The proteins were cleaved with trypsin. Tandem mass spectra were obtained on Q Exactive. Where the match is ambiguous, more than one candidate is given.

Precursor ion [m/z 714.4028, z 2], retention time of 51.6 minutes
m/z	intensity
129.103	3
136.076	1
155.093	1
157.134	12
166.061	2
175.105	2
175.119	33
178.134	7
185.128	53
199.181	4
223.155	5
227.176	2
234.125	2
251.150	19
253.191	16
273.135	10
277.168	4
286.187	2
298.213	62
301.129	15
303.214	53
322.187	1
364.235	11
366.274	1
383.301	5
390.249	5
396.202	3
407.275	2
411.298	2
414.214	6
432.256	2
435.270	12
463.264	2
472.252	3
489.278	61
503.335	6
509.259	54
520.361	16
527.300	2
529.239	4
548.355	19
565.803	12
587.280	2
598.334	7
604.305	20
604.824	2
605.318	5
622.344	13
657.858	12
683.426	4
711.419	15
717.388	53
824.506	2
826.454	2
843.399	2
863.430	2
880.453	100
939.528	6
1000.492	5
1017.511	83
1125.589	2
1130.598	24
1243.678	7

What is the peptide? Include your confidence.
#1 IALLHYLDGEKR 99%

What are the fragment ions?
175.119 = y1 | 303.214 = y2 | 432.256 = y3 | 489.278 = y4 | 604.305 = y5 | 717.388 = y6 | 880.453 = y7 | 1017.511 = y8 | 509.259 = y8²⁺ | 1130.598 = y9 | 565.803 = y9²⁺ | 1243.678 = y10 | 622.344 = y10²⁺ | 657.858 = y11²⁺ | 185.128 = b2 | 298.213 = b3 | 411.298 = b4 | 548.355 = b5 | 711.419 = b6 | 824.506 = b7 | 939.528 = b8 | 1125.589 = b10 | 286.187 = y2-NH3 | 472.252 = y4-NH3 | 587.280 = y5-NH3 | 863.430 = y7-NH3 | 1000.492 = y8-NH3 | 157.134 = a2 | 383.301 = a4 | 520.361 = a5 | 683.426 = a6 | 199.181 = int(LL-CO) | 223.155 = int(LH-CO) | 227.176 = int(LL) | 251.150 = int(LH) | 273.135 = int(HY-CO) | 301.129 = int(HY) | 364.235 = int(LLH) | 414.214 = int(LHY) | 435.270 = int(ALLH) | 527.300 = int(LLHY) | 529.239 = int(HYLD) | 136.076 = Y immonium | 605.318 = y5 isotope

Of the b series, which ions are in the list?
b2, b3, b4, b5, b6, b7, b8 and b10.